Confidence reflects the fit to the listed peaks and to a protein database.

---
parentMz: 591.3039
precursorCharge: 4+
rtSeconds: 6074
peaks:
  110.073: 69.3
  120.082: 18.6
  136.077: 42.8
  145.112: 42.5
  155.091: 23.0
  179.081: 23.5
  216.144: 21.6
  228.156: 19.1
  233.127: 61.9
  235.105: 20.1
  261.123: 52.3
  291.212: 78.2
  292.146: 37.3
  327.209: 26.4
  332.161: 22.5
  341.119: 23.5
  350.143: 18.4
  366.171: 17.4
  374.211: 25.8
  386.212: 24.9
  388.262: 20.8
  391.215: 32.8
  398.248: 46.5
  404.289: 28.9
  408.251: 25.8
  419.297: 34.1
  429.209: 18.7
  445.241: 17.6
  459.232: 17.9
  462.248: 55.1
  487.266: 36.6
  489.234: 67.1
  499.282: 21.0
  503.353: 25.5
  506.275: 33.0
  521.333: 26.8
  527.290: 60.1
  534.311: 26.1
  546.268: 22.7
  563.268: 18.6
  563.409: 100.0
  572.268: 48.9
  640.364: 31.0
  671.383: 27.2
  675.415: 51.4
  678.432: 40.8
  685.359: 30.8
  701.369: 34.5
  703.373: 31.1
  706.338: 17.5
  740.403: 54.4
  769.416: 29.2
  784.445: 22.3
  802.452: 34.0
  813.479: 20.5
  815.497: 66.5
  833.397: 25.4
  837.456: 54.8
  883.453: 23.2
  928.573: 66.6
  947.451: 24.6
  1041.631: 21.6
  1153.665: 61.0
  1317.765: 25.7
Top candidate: (itraq4)-ASADTLVHQYGHTPYAIFAR (confidence 90%)
Modifications: an iTRAQ 4-plex tag on the N-terminus | Mass error: -5.2 ppm | Protein: Ancillary SecYEG translocon subunit (DN052_16090, A0A2W1KBH7) | Protein positions: 66-85 | Neutral mass: 2361.186 Da
Fragment matches:
- imm(H), 110.073
- b4+, 489.234
- y7+, 837.456
- y6+, 740.403
- b5-H2O+, 572.268
- imm(Y), 136.077
- b7+, 802.452
- b6+, 703.373
- b6-H2O+, 685.359
- b3+, 374.211
- internal PYA, 332.161
- b7-H2O+, 784.445
- b1+, 216.144
- imm(F), 120.082
- internal PYAI, 445.241
- b18+++, 706.338

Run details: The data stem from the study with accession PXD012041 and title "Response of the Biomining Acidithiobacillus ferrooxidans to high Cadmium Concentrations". Organism: Acidithiobacillus ferrooxidans ATCC 53993. The digestion used trypsin. Acquisition instrument: TripleTOF 5600.